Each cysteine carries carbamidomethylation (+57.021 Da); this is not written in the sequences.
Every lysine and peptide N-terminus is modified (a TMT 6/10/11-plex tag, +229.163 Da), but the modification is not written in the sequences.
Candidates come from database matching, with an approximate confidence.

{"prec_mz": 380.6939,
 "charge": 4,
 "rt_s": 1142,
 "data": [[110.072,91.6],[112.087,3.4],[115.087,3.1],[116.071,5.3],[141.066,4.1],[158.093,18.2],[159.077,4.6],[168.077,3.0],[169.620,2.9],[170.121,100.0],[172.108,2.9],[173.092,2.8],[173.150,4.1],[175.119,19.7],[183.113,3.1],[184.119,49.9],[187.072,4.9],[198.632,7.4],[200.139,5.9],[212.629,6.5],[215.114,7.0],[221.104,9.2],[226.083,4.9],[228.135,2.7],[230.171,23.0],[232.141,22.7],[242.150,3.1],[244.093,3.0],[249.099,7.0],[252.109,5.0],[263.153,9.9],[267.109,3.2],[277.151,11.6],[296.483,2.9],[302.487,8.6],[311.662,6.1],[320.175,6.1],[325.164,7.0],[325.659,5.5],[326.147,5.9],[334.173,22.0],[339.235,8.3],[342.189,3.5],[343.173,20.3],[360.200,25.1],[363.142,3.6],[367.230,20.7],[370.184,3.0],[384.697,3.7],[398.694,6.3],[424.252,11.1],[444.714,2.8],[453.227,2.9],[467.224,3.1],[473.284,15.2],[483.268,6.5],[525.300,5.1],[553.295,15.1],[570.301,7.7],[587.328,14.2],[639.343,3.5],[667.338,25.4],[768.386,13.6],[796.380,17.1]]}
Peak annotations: y1 175.12, y2 232.14, y3 360.20, y4 473.28, y5 587.33, b1 367.23, b1 2+ 184.12, b2 424.25, b2 2+ 212.63, b3 553.30, b3 2+ 277.15, b4 667.34, b4 2+ 334.17, b5 796.38, b5 2+ 398.69, b6 2+ 467.22, y1-NH3 158.09, y2-NH3 215.11, y3-H2O 342.19, y3-NH3 343.17, y5-NH3 570.30, b4-H2O 2+ 325.16, b4-NH3 2+ 325.66, a1 339.24, a3 525.30, a4 639.34, a5 768.39, int(GE-CO) 159.08, int(GE) 187.07, int(NL-CO) 200.14, int(EN-H2O) 226.08, int(NL) 228.14, int(LQ) 242.15, int(EN) 244.09, int(EH-H2O) 249.10, int(HN) 252.11, int(EH) 267.11, H immonium 110.07, R-NH3 immonium 112.09, whole tag 230.17
Proposed peptides:
1. HGENEHNLQGR | 0.99
Modified residues: only the fixed ones
Chemical formula: C59[13C]4H99N22[15N]O21
Explained intensity: 72%
Backbone bonds with an ion: 10 of 10
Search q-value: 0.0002
Source protein: 6-phosphofructo-2-kinase/fructose-2,6-bisphosphatase 3 (PFKFB3, Q16875)
Taxon: Homo sapiens
Observed mass: 1518.746 Da
Residues the ladder does not order: none

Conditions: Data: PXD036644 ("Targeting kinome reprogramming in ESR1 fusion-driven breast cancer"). Species listed for the study: Homo sapiens and Mus musculus. The sample: material: patient-derived xenograft tumor; clinical group: ER-positive breast cancer; fraction: 05. The digesting enzyme was trypsin. How were the spectra acquired? On LTQ Orbitrap, using HCD.